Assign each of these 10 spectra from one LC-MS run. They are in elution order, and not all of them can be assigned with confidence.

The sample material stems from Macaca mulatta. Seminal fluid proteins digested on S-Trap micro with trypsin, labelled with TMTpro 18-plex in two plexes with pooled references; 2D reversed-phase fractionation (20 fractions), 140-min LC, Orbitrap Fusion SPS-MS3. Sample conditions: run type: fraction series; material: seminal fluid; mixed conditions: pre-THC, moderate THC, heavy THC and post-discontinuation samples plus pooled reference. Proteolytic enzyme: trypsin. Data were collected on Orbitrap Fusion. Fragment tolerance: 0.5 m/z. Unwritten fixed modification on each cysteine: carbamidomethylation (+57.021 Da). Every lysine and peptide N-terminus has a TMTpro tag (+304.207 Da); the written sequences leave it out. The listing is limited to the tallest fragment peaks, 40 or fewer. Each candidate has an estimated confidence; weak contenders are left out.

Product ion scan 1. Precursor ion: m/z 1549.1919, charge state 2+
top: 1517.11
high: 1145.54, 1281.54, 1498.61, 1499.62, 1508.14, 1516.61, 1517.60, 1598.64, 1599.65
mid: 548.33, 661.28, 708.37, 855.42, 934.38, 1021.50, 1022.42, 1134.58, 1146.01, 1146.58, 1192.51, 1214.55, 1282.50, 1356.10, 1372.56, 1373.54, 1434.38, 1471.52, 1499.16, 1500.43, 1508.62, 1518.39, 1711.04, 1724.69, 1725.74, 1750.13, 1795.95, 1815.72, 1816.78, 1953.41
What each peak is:
| m/z | ion |
|---|---|
| 548.33 | y2 |
| 708.37 | y3 |
| 855.42 | y4 |
| 1214.55 | y7 |
| 1372.56 | y9 |
| 1598.64 | y11 |
| 1815.72 | y13 |
| 661.28 | b3 |
| 934.38 | b5 |
| 1021.50 | b6 |
| 1281.54 | b8 |
| 1498.61 | b10 |
| 1724.69 | b12 |
| 1134.58 | b7-H2O |
| 1282.50 | b8 13C |
| 1373.54 | y9 13C |
| 1599.65 | y11 13C |
| 1725.74 | b12 13C |
| 1816.78 | y13 13C |
Best hit: CPVCLSMEGCPEGTTEEM[+15.9949]CPK as its M+1 isotope
Confidence in the match: 0.99
Calculated mass: 3095.3698 Da | Cleavages seen: 10 of 20 | Order not fixed by the main ion series: C1-V3, C4-L5, M7-E8, G9-C10, P11-E12, G13-T14, T15-E17, P20-K21

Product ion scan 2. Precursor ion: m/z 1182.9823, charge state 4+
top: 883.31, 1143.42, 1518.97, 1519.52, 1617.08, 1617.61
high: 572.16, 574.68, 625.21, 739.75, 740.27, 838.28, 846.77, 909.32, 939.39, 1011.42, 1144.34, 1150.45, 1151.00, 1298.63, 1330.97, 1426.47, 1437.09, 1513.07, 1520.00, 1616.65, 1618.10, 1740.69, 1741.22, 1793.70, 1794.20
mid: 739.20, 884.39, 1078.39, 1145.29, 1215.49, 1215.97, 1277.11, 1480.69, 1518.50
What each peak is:
| m/z | ion |
|---|---|
| 739.20 | y5 |
| 838.28 | y6 |
| 909.32 | y7 |
| 1143.42 | y9 |
| 572.16 | y9++ |
| 1215.97 | y21++ |
| 1426.47 | y24++ |
| 1518.50 | y26++ |
| 1617.08 | y28++ |
| 1078.39 | y28+++ |
| 1740.69 | y30++ |
| 1437.09 | y37+++ |
| 883.31 | b5 |
| 1011.42 | b6 |
| 574.68 | b7++ |
| 625.21 | b8++ |
| 846.77 | b12++ |
| 939.39 | b14++ |
| 1150.45 | b17++ |
| 1298.63 | b20++ |
| 1513.07 | b25++ |
| 1793.70 | b29++ |
| 740.27 | a4 |
| 884.39 | b5 13C |
| 1144.34 | y9 13C |
Best hit: DMGCDQHTSCPVGQTCCPSLGGGWACCQLPHAVCCEDR as its M+1 isotope
Confidence in the match: 0.65
Close rivals: DMGCDQHTSCPVGQTCCPSLGGGWACCQ[+0.9840]LPHAVCCEDR (0.15); DMGCDQHTSCPVGQ[+0.9840]TCCPSLGGGWACCQLPHAVCCEDR (0.05)
Either deamidation, or the instrument picked a heavier isotope.

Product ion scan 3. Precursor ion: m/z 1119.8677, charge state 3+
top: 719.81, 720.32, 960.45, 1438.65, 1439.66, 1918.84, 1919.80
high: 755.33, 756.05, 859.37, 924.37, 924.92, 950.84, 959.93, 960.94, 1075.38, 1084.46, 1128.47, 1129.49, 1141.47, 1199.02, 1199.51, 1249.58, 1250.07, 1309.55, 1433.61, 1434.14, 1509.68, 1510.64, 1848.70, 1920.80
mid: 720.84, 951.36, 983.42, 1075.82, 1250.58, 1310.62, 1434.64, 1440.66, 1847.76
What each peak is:
| m/z | ion |
|---|---|
| 859.37 | y8 |
| 960.45 | y9 |
| 1128.47 | y11 |
| 1438.65 | y14 |
| 719.81 | y14++ |
| 1509.68 | y15 |
| 755.33 | y15++ |
| 983.42 | b6 |
| 1084.46 | b7 |
| 1141.47 | b8 |
| 1309.55 | b10 |
| 1847.76 | b15 |
| 924.37 | b15++ |
| 1918.84 | b16 |
| 959.93 | b16++ |
| 1199.51 | b21++ |
| 1249.58 | b22++ |
| 1434.14 | b26++ |
| 950.84 | b16-H2O++ |
| 1129.49 | y11 13C |
| 1310.62 | b10 13C |
| 1439.66 | y14 13C |
| 1510.64 | y15 13C |
| 1848.70 | b15 13C |
| 1919.80 | b16 13C |
Best hit: LYQGGCTGPACGTGYAPGRPATGPTIEEVD as its M+1 isotope
Confidence in the match: 0.90
Calculated mass: 3355.5774 Da | Cleavages seen: 10 of 29 | Order not fixed by the main ion series: L1-C6, P9-A10, C11-Y15, P17-R19, P20-A21, G23-I26, E27-D30

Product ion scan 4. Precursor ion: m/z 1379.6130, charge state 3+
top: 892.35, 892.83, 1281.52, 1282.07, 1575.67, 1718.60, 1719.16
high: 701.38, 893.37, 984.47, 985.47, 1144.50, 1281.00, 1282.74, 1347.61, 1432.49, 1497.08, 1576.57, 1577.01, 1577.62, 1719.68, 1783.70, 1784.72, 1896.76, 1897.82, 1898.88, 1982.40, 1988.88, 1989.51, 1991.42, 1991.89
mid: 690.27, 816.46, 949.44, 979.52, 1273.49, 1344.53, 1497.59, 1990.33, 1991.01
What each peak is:
| m/z | ion |
|---|---|
| 701.38 | y3 |
| 816.46 | y4 |
| 984.47 | y6 |
| 1144.50 | y7 |
| 1273.49 | y8 |
| 1344.53 | y9 |
| 1575.67 | y12 |
| 690.27 | b9++ |
| 1783.70 | b12 |
| 892.35 | b12++ |
| 1896.76 | b13 |
| 949.44 | b13++ |
| 1281.52 | b18++ |
| 1432.49 | b22++ |
| 1497.08 | b23++ |
| 1577.01 | b24++ |
| 1718.60 | b27++ |
| 985.47 | y6 13C |
| 1784.72 | b12 13C |
| 1897.82 | b13 13C |
Best hit: GFLCRPTQDECDLPEYCDGSSAECPADSYK as its M+1 isotope
Confidence in the match: 0.70
Close rivals: GFLCRPTQ[+0.9840]DECDLPEYCDGSSAECPADSYK (0.20)
Either deamidation, or the instrument picked a heavier isotope.

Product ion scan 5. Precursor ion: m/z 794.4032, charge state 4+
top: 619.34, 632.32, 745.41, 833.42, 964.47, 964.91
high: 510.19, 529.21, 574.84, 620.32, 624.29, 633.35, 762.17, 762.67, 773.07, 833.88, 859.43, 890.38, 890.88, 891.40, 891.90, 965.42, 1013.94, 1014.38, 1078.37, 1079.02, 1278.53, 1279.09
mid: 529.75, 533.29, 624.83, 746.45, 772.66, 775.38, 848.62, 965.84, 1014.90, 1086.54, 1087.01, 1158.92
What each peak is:
| m/z | ion |
|---|---|
| 619.34 | y5 |
| 775.38 | y7 |
| 890.38 | y8 |
| 833.42 | y15++ |
| 890.88 | y16++ |
| 964.91 | y17++ |
| 1013.94 | y18++ |
| 1079.02 | y19++ |
| 1158.92 | y20++ |
| 772.66 | y20+++ |
| 848.62 | y22+++ |
| 533.29 | b2 |
| 632.32 | b3 |
| 745.41 | b4 |
| 859.43 | b5 |
| 510.19 | b6++ |
| 574.84 | b7++ |
| 1087.01 | b16++ |
| 1279.09 | b20++ |
| 620.32 | y5 13C |
| 633.35 | b3 13C |
| 746.45 | b4 13C |
Best hit: DLVINCEVFDPQEHGNIN[+0.9840]GVPPHLR
Confidence in the match: 0.90
Calculated mass: 3173.5889 Da | Cleavages seen: 13 of 24 | Order not fixed by the main ion series: D1-L2, P11-N16, G19-V20, P21-R25

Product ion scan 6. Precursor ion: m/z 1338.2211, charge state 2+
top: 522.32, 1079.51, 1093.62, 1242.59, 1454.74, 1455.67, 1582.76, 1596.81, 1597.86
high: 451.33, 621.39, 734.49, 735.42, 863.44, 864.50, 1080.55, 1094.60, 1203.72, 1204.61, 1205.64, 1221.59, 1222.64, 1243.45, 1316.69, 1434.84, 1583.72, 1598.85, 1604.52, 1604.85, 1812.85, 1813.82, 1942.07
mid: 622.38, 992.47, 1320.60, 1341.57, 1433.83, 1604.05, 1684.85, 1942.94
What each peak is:
| m/z | ion |
|---|---|
| 451.33 | y1 |
| 522.32 | y2 |
| 621.39 | y3 |
| 734.49 | y4 |
| 863.44 | y5 |
| 992.47 | y6 |
| 1093.62 | y7 |
| 1221.59 | y8 |
| 1433.83 | y10 |
| 1596.81 | y11 |
| 735.42 | b5 |
| 1079.51 | b8 |
| 1242.59 | b9 |
| 1341.57 | b10 |
| 1454.74 | b11 |
| 1582.76 | b12 |
| 1812.85 | b14 |
| 1942.07 | b15 |
| 1316.69 | y9-H2O |
| 622.38 | y3 13C |
| 1080.55 | b8 13C |
| 1094.60 | y7 13C |
| 1222.64 | y8 13C |
| 1243.45 | b9 13C |
| 1455.67 | b11 13C |
| 1583.72 | b12 13C |
| 1597.86 | y11 13C |
| 1813.82 | b14 13C |
| 1942.94 | b15 13C |
Best hit: TQGGSQ[+0.9840]TNYVLQTEELVAK
Confidence in the match: 0.60
Close rivals: TQGGSQTN[+0.9840]YVLQTEELVAK (0.30); TQ[+0.9840]GGSQTNYVLQTEELVAK (0.10)
The peaks do not settle the modification site.

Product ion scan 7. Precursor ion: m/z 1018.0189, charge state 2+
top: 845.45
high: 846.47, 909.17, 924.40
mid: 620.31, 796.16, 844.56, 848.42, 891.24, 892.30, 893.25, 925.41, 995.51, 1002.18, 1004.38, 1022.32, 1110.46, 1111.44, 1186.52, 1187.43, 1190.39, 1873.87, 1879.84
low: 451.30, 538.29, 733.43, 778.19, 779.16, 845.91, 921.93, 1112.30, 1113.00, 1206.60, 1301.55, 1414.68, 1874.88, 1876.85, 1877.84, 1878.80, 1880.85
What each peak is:
| m/z | ion |
|---|---|
| 451.30 | y3 |
| 924.40 | y8 |
| 1186.52 | y10 |
| 1301.55 | y11 |
| 1414.68 | y12 |
| 620.31 | b3 |
| 733.43 | b4 |
| 848.42 | b5 |
| 995.51 | b6 |
| 1110.46 | b7 |
| 925.41 | y8 13C |
| 1111.44 | b7 13C |
| 1187.43 | y10 13C |
Best hit: SEVIDFDGESSLLYR as its M+1 isotope
Confidence in the match: 0.90
Calculated mass: 2033.0278 Da | Cleavages seen: 6 of 14 | Order not fixed by the main ion series: S1-V3, G8-L12, L13-R15

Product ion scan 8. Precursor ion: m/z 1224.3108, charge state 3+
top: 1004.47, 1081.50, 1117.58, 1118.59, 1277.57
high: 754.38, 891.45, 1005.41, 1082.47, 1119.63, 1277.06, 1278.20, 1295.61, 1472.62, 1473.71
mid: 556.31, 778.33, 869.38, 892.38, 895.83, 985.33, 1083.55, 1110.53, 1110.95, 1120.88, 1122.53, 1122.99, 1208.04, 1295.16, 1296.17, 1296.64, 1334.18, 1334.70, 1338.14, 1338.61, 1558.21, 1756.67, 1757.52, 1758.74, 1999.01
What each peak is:
| m/z | ion |
|---|---|
| 556.31 | y5 |
| 754.38 | y7 |
| 869.38 | y8 |
| 1081.50 | y10 |
| 1122.99 | y18++ |
| 1277.57 | y21++ |
| 1334.18 | y22++ |
| 778.33 | b5 |
| 891.45 | b6 |
| 1004.47 | b7 |
| 1117.58 | b8 |
| 1295.61 | b19++ |
| 1558.21 | b24++ |
| 1334.70 | b20-H2O++ |
| 892.38 | b6 13C |
| 1005.41 | b7 13C |
| 1082.47 | y10 13C |
| 1118.59 | b8 13C |
Best hit: SGEEALIIPPDAVAVDCKDPDDVVPVGQR as its M+1 isotope
Confidence in the match: 0.25
Close rivals: other (0.75)

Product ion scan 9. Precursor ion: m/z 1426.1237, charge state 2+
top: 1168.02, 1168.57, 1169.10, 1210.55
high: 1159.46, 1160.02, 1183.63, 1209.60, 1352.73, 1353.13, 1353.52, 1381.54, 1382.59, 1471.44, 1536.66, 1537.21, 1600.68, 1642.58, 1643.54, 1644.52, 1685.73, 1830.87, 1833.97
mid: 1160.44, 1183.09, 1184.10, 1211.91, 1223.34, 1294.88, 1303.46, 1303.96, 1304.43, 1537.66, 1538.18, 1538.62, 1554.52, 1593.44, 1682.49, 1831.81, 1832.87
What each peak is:
| m/z | ion |
|---|---|
| 1642.58 | y14 |
| 1209.60 | b8 |
| 1381.54 | b10 |
| 1352.73 | b21++ |
| 1382.59 | b10 13C |
Best hit: LPGMEYVDGDFQCHTFDSSNVE
Confidence in the match: 0.25
Close rivals: other (0.75)

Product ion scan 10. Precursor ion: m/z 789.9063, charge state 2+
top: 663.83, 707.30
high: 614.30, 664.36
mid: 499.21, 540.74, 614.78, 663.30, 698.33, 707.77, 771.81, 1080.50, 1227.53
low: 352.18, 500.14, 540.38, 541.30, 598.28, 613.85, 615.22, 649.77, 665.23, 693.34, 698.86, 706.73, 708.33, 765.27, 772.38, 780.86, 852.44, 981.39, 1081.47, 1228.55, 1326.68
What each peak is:
| m/z | ion |
|---|---|
| 352.18 | y3 |
| 499.21 | y4 |
| 852.44 | b5 |
| 981.39 | b6 |
| 1080.50 | b7 |
| 1227.53 | b8 |
| 1326.68 | b9 |
| 780.86 | prec-H2O++ |
| 500.14 | y4 13C |
| 1081.47 | b7 13C |
| 1228.55 | b8 13C |
Best hit: EIM[+15.9949]ASEVFVSF
Confidence in the match: 0.90
Calculated mass: 1577.7972 Da | Cleavages seen: 5 of 10 | Cleavage: one end was not made by the enzyme | Order not fixed by the main ion series: E1-S5, S10-F11